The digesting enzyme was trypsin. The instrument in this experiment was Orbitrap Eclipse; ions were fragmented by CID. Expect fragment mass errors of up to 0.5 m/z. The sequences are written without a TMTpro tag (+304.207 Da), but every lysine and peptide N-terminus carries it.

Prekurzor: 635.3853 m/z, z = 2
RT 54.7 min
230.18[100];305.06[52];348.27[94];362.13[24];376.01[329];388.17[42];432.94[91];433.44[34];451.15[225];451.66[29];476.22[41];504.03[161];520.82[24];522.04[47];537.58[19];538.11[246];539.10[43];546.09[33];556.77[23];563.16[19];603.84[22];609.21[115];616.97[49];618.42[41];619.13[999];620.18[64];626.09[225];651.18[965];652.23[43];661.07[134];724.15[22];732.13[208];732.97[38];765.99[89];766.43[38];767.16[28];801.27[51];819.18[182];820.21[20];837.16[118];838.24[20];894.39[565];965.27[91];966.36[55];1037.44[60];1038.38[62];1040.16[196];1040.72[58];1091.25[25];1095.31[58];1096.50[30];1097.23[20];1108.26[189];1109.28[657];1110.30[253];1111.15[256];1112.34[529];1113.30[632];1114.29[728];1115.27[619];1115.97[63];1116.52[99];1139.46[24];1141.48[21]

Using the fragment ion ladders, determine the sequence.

Precursor (2+) at m/z 635.3853: neutral mass 1268.756 Da.

Take water plus a proton (19.018) as the start and read the y series from the C-terminus:
y1 451.15: +432.13 = K(+304.21)
y2 538.11: +86.96 = S
y3 651.18: +113.07 = L/I
y4 765.99: +114.81 = D
y5 837.16: +71.17 = A
y6 894.39: +57.23 = G
Going from the last y ion to the whole peptide (MH+): 375.37 = A with the terminal +304.21

b series read N-terminus first; origin at a proton (1.007):
b1 376.01: +375.00 = A with the terminal +304.21
b2 432.94: +56.93 = G
b3 504.03: +71.09 = A
b4 619.13: +115.10 = D
b5 732.13: +113.00 = L/I
b6 819.18: +87.05 = S
Spacing between the final b ion and MH+ minus water: 432.57 = K(+304.21)

The sequence assigned to this spectrum is AGADLSK, and its computed mass is 1268.759 Da. Telling L from I takes more than these masses.

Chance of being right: 0.99
Peak identities: 619.13 -> b4, 651.18 -> y3, 894.39 -> y6, 376.01 -> b1, 538.11 -> y2, 451.15 -> y1, 626.09 -> p-H2O 2+, 732.13 -> b5, 819.18 -> b6, 504.03 -> b3, 837.16 -> y5, 348.27 -> a1, 432.94 -> b2, 765.99 -> y4, 620.18 -> b4 M+1, 801.27 -> b6-H2O, 539.10 -> y2 M+1, 652.23 -> y3 M+1, 476.22 -> a3, 732.97 -> b5 M+1, 838.24 -> y5 M+1